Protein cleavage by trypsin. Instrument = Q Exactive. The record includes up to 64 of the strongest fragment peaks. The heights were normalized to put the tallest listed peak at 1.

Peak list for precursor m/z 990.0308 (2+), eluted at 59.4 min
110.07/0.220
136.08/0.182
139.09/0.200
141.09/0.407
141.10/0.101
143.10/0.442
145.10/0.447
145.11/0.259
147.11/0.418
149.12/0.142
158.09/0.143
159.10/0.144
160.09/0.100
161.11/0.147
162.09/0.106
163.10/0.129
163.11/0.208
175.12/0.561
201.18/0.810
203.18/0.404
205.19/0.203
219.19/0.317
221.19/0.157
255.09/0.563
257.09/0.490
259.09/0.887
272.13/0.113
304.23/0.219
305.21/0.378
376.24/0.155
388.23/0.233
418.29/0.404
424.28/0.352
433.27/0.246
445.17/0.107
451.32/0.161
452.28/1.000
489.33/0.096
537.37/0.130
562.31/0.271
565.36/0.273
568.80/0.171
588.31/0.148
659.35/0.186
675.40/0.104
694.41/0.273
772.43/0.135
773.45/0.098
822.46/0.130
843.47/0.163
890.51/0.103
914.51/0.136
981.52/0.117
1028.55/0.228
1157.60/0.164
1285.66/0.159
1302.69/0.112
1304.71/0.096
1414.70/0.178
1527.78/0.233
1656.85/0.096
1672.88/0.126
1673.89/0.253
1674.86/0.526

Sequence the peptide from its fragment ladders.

Since the precursor at m/z 990.0308 has charge 2+, its neutral mass is 1978.047 Da.

y series, reading in from the C-terminus, initial value water plus a proton (19.018):
y1 175.12: +156.10 = R
y3 388.23: +213.11 = a gap (could be G + R, or N + V, in either order)
y5 588.31: +200.08 = a gap (could be A + E, in either order)
y6 659.35: +71.04 = A
y7 772.43: +113.08 = L/I
y8 843.47: +71.04 = A
y9 914.51: +71.04 = A
y10 1028.55: +114.04 = N
y11 1157.60: +129.05 = maybe E
y12 1285.66: +128.06 = Q
y13 1414.70: +129.04 = E
y14 1527.78: +113.08 = L/I
From the final y ion to the full peptide (MH+): 451.27 = F with the terminal +304.21

Beginning at a proton (1.007), read the b ions from the N-terminus:
b1 452.28: +451.27 = F with the terminal +304.21
b2 565.36: +113.08 = L/I
b3 694.41: +129.05 = E
b4 822.46: +128.05 = Q

From these steps alone: (itraq8)-FLEQ<129.05>NAALA<200.08><213.11>R. L is written for L/I.

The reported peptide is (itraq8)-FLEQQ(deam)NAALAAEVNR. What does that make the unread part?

129.05 = Q(deam) (calculated 129.043)
200.08 = AE (calculated 200.080)
213.11 = VN (calculated 213.111)
Total: 1978.043 Da calculated, 1978.047 Da from the precursor.

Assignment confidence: 0.95
Explained peaks:
158.09	y1-NH3
175.12	y1
272.13	y2-NH3
388.23	y3
424.28	a1
452.28	b1
537.37	a2
565.36	b2
588.31	y5
659.35	y6
694.41	b3
772.43	y7
822.46	b4
843.47	y8
914.51	y9
981.52	parent-NH3++
1028.55	y10
1157.60	y11
1285.66	y12
1302.69	b9-H2O
1414.70	y13
1527.78	y14
1672.88	b13-H2O
1673.89	b13-NH3